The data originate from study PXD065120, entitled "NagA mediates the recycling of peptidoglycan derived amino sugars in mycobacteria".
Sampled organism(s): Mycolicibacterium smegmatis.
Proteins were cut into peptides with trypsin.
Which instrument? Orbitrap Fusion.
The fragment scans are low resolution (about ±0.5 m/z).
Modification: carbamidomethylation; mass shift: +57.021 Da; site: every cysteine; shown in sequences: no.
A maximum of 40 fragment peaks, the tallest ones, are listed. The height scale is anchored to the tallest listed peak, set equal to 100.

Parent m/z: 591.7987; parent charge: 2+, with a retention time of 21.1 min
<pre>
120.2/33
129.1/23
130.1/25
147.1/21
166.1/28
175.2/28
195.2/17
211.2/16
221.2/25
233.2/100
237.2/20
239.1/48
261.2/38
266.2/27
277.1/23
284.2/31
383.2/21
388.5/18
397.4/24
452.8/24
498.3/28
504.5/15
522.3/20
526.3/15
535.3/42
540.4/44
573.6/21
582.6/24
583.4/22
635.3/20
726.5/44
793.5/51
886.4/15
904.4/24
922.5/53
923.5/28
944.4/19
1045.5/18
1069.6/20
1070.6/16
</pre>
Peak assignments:
147.1: y1+ +K
284.2: y2+ +H
383.2: y3+ +V
498.3: y4+ +D
635.3: y5+ +H
793.5: y7+ +GT
397.4: y7++
922.5: y8+ +E
1069.6: y9+ +F
535.3: y9++
261.2: b2+ +IF
129.1: y1-H2O+
130.1: y1-NH3+
266.2: y2-H2O+
904.4: y8-H2O+
452.8: y8-H2O++
526.3: y9-H2O++
233.2: a2+
582.6: precursor-H2O++
120.2: imm(F)
923.5: y8+ iso1
1070.6: y9+ iso1
Top hit: IFEGTHDVHK [almost certain]
Formula: C53H79N15O16
Intensity explained: 61%
Backbone bonds with an ion: 8 of 9
Observed mass: 1181.583 Da